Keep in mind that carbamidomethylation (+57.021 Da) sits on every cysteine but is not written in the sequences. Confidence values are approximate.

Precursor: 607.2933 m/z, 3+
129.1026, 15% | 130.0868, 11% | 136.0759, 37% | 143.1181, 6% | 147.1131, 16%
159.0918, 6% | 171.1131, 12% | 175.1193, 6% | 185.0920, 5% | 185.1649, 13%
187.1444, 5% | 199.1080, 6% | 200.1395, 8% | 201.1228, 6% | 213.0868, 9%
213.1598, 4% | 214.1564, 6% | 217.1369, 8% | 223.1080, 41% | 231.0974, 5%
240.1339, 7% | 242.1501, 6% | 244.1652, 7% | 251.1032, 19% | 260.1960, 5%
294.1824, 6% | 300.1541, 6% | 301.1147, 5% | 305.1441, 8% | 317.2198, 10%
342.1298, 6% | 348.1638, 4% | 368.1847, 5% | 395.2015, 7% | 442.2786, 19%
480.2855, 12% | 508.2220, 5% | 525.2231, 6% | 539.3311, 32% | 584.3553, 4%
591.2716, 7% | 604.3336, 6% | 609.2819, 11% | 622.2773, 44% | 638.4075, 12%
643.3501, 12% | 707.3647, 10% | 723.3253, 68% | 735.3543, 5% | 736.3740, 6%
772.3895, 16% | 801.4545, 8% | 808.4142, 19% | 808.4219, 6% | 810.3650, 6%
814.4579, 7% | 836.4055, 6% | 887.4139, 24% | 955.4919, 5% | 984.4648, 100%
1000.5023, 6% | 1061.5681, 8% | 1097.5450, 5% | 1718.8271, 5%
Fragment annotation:
129.1026: y1-H2O
130.0868: y1-NH3
136.0759: immonium Y
147.1131: y1
171.1131: a2
185.0920: PD-CO internal
199.1080: b2
213.0868: PD internal
260.1960: y2
305.1441: b5²⁺
317.2198: y3
342.1298: PDE internal
480.2855: y4
525.2231: CLHN internal
591.2716: b5-H2O
609.2819: b5
622.2773: PCLHN internal
643.3501: y5
723.3253: b6
772.3895: y6
808.4142: a7
836.4055: b7
887.4139: y7
984.4648: y8
1097.5450: y9
1718.8271: y14
Sequence: TPCLHNLPDEYYGLK
Posterior probability: 99%
Precursor error: -1.6 ppm | Matched intensity: 59% | Source protein: Lysine--tRNA ligase (BJF96_g2859, A0A2J8CAE0) | Species: Verticillium dahliae | Neutral mass: 1818.858 Da | Peptide ends: one end was not made by the enzyme | Stretches of unproven order: C3-H5

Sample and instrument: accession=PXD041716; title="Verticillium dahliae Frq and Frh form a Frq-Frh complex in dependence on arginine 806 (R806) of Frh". The sample was prepared from Verticillium dahliae JR2. Digest: trypsin. The experiment used Q Exactive HF as its mass spectrometer. Where isotope peaks gave a fragment's charge, it was converted to its singly charged m/z.